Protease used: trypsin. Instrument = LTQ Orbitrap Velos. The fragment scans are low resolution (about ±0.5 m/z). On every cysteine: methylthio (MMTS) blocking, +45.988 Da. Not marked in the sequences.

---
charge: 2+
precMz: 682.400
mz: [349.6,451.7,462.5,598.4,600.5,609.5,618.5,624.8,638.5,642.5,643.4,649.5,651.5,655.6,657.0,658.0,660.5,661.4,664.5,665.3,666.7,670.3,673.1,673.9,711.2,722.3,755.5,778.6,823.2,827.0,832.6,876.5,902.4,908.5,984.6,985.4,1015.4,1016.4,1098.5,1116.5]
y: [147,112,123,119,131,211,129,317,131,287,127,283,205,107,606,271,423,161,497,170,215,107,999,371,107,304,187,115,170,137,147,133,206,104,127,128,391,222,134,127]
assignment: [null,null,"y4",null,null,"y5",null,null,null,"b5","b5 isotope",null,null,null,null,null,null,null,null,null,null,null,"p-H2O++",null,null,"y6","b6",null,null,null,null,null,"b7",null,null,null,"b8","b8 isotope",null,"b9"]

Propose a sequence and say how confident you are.
IKREDLFITTK (prob. 99%)